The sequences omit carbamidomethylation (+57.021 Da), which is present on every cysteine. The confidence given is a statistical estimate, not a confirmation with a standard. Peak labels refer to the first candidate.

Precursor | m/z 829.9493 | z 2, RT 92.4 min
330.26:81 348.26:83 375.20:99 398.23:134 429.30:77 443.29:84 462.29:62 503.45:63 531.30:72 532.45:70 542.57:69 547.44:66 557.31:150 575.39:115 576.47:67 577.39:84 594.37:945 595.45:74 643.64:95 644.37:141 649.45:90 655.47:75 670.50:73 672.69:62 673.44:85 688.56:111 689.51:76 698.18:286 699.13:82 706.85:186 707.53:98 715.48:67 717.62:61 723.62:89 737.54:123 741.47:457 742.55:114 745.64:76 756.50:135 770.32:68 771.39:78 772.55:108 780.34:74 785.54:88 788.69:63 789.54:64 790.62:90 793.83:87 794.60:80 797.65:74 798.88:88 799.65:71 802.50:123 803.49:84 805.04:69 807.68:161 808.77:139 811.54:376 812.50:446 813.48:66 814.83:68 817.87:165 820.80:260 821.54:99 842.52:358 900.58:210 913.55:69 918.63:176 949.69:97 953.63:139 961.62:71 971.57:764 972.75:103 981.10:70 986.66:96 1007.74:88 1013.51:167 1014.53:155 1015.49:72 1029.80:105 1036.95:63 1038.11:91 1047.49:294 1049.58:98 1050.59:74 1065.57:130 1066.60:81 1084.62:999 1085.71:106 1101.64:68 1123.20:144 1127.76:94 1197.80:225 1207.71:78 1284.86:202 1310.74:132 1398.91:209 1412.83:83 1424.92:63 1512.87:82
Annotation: 398.23 [y3+] | 594.37 [y5+] | 741.47 [y6+] | 842.52 [y7+] | 971.57 [y8+] | 1084.62 [y9+] | 1197.80 [y10+] | 1284.86 [y11+] | 1412.83 [y12+] | 756.50 [y13++] | 375.20 [b3+] | 462.29 [b4+] | 575.39 [b5+] | 688.56 [b6+] | 918.63 [b8+] | 1065.57 [b9+] | 1398.91 [b12+] | 1512.87 [b13+] | 577.39 [y5-NH3+] | 953.63 [y8-H2O+] | 557.31 [b5-H2O+] | 670.50 [b6-H2O+] | 900.58 [b8-H2O+] | 547.44 [a5+] | 789.54 [a7+] | 595.45 [y5+ isotope] | 742.55 [y6+ isotope] | 972.75 [y8+ isotope] | 1066.60 [b9+ isotope] | 1085.71 [y9+ isotope]
Sequences that fit:
#1 FVQSLLETFPVHNK [firm, 99%]
Modifications: none; Molecular formula: C78H119N19O21; Precursor mass error: +0.8 ppm; Matched intensity: 46%; Bonds covered: 12 of 13; Measured neutral mass: 1657.884 Da; Residues whose order the peaks leave open: P10-V11

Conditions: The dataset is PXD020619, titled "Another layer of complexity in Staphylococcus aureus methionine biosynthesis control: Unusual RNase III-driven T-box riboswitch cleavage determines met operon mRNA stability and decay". Sample origin: Staphylococcus aureus subsp. aureus str. Newman. The peptides come from proteins digested with trypsin. Precursors were fragmented using CID. Expect fragment mass errors of up to 0.5 m/z.